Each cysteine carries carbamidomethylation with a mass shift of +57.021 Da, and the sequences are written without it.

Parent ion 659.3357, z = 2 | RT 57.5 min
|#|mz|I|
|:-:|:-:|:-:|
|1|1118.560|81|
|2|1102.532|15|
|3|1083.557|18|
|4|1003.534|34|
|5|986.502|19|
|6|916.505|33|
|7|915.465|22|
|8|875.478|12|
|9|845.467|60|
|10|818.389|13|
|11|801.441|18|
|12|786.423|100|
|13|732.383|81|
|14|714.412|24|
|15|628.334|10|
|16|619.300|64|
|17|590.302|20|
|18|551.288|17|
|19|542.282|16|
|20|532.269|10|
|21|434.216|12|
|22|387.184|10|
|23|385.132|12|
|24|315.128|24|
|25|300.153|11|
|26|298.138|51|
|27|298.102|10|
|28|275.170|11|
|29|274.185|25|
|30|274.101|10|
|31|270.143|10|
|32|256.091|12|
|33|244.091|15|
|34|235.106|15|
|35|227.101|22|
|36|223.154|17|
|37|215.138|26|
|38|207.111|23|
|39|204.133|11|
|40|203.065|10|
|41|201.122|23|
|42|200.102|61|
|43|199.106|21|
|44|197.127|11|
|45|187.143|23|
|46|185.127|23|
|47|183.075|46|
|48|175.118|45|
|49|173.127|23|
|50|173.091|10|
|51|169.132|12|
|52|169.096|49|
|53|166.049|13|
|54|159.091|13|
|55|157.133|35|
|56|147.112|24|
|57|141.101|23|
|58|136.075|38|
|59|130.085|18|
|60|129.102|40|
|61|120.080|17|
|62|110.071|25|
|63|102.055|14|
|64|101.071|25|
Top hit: AQDSALLSEEVR
Reliability: 99%
Mods: none; Elemental formula: C54H92N16O22; Explained intensity: 41%; Cleavages seen: 9 of 11; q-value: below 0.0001; Protein's organism: Sparus aurata
Assigned peaks:
- 175.12: y1
- 274.19: y2
- 532.27: y4
- 619.30: y5
- 732.38: y6
- 845.47: y7
- 916.51: y8
- 1003.53: y9
- 1118.56: y10
- 200.10: b2
- 315.13: b3
- 986.50: y9-NH3
- 183.08: b2-NH3
- 298.10: b3-NH3
- 385.13: b4-NH3
- 256.09: int. DSA-H2O
- 274.10: int. DSA
- 387.18: int. DSAL
- 101.07: imm. Q
- 102.06: imm. E

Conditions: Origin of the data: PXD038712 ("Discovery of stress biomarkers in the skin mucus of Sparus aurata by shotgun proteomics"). Sample species: Sparus aurata. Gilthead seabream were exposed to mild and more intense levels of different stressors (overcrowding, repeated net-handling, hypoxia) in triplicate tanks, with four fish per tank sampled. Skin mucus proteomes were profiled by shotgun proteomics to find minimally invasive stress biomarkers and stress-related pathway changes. Sample details: material: skin mucus; treatment: repeated net-handling. Protease: trypsin. Spectra from Q Exactive.